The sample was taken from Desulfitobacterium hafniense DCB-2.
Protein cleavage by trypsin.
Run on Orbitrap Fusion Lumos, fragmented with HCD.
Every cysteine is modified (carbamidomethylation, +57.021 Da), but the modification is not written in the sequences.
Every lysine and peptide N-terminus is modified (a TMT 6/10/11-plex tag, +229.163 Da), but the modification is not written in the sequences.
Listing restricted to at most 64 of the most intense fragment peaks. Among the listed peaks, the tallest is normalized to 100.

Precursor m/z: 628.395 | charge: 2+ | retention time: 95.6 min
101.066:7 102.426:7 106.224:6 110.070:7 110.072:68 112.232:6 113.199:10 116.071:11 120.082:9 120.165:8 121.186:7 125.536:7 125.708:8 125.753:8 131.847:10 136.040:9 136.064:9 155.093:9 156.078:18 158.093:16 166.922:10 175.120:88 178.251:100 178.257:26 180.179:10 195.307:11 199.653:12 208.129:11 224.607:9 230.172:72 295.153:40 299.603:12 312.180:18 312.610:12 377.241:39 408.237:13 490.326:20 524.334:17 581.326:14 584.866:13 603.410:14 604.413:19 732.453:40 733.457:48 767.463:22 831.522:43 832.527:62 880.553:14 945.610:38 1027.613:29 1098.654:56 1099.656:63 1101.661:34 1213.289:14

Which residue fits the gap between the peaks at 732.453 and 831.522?
Gap 99.069: valine (V), residue mass 99.068.

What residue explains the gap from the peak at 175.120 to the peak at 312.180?
Difference 137.060, in line with histidine (H) (residue mass 137.059).

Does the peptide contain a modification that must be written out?
None to report.

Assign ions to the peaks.
175.12 [y1], 312.18 [y2], 524.33 [y4], 377.24 [b1], 490.33 [b2], 603.41 [b3], 732.45 [b4], 831.52 [b5], 158.09 [y1-NH3], 295.15 [y2-NH3], 408.24 [y3-NH3], 110.07 [H immonium], 120.08 [F immonium], 230.17 [cleaved tag]

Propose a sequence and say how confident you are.
FLIEVIHR
P(correct): 99%
Also possible: -